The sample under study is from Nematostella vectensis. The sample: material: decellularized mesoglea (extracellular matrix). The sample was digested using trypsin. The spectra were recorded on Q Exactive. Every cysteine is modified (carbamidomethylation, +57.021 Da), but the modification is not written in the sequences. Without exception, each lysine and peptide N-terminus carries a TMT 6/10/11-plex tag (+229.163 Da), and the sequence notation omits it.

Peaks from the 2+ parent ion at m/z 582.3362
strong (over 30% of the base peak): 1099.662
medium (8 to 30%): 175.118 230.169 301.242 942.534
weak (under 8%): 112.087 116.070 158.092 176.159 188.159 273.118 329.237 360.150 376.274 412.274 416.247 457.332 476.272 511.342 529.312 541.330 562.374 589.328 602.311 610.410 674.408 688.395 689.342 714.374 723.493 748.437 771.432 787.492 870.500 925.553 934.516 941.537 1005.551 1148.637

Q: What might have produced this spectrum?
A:
- VM(ox)VVISDR, probability 99%

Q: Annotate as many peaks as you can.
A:
y1: 175.118
y5: 589.328
y6: 688.395
b1: 329.237
b2: 476.272
b4: 674.408
b5: 787.492
y1-NH3: 158.092
y2-NH3: 273.118
y3-NH3: 360.150
y7-CH4SO: 771.432
b2-CH4SO: 412.274
b3-CH4SO: 511.342
b4-CH4SO: 610.410
b5-CH4SO: 723.493
b7-CH4SO: 925.553
a1: 301.242
imm. R-NH3: 112.087
whole tag: 230.169

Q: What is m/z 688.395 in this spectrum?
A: Identity of m/z 688.395: y6 - the last 6 residues (VVISDR), charge 1+.

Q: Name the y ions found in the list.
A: y1, y5 and y6.

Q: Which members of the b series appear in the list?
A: b1, b2, b4 and b5.